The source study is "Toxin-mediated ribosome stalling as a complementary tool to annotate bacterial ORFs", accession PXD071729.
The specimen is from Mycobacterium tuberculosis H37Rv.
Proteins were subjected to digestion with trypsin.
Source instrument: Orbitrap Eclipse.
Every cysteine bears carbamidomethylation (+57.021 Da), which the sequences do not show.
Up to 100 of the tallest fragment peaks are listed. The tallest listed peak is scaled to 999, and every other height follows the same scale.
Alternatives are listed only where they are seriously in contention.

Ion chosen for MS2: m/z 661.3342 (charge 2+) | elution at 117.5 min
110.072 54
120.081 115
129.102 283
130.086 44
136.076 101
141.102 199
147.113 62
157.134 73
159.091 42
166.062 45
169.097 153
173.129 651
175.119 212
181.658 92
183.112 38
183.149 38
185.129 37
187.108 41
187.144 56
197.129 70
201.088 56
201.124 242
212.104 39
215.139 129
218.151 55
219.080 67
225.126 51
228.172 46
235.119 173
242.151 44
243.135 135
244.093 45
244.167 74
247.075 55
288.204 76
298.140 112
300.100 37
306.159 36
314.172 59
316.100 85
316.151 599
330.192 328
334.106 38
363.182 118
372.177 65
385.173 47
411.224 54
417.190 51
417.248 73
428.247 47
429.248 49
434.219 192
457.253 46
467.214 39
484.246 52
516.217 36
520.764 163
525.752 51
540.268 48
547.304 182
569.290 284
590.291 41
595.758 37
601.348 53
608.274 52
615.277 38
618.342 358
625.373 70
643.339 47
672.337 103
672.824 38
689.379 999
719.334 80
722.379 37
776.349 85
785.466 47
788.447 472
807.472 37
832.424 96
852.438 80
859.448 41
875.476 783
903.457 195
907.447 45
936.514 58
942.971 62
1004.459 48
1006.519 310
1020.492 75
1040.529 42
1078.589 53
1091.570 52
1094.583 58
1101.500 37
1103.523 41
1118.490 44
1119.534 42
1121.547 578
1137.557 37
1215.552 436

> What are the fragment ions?
ion	m/z
internal AL-CO	157.134
internal SV-H2O	169.097
a2	173.129
y1	175.119
b2-H2O	183.112
internal AL	185.129
internal SV	187.108
b2	201.124
internal MS	219.080
internal VAA	242.151
internal DM	247.075
b3-H2O	298.140
y2	306.159
b3	316.151
internal DMS	334.106
y3	363.182
y4-NH3	417.190
y4	434.219
b5-H2O	516.217
y5	547.304
b6-H2O	615.277
y6	618.342
y7	689.379
y8	788.447
y9	875.476
y10	1006.519
y11	1121.547

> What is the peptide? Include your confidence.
{"SLDMSVAALAGMR": "very high, 99%"}

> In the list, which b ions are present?
b2 and b3.